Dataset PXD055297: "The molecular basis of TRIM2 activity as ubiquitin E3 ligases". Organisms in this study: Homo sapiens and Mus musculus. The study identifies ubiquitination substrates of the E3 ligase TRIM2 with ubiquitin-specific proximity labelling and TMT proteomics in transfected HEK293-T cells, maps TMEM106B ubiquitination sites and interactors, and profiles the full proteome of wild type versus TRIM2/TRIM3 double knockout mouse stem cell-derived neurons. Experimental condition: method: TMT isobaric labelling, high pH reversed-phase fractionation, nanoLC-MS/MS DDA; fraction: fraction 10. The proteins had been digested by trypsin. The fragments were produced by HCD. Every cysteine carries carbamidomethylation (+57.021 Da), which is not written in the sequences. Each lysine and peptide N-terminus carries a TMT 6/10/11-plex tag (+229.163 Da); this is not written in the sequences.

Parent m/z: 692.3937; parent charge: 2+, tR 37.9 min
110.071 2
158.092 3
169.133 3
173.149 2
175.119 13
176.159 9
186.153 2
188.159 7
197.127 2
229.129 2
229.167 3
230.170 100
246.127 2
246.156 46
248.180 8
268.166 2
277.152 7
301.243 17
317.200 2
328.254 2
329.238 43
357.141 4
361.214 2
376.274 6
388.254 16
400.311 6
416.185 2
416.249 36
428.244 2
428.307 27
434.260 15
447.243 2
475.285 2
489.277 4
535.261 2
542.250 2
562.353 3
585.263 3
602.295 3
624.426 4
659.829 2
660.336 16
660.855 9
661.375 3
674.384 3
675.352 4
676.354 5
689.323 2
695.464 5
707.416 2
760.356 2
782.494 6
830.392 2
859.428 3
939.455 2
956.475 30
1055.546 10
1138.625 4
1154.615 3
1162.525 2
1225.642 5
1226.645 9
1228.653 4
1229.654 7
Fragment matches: [(175.12, "y1"), (246.16, "y2"), (602.30, "y6"), (689.32, "y7"), (760.36, "y8"), (859.43, "y9"), (956.48, "y10"), (1055.55, "y11"), (329.24, "b1"), (428.31, "b2"), (624.43, "b4"), (695.46, "b5"), (782.49, "b6"), (1138.63, "b10"), (158.09, "y1-NH3"), (229.13, "y2-NH3"), (585.26, "y6-NH3"), (939.46, "y10-NH3"), (301.24, "a1"), (400.31, "a2"), (169.13, "internal-VP-CO"), (197.13, "internal-VP"), (268.17, "internal-PVA"), (357.14, "internal-PSGD"), (230.17, "whole tag")]
Candidate: VVPVASPSGDAR (prob. 99%)
Formula: C57[13C]4H103N16[15N]O19
Matched intensity: 61%
Bond coverage: 8 of 11
Observed mass: 1382.773 Da
Stretches of unproven order: P7-D10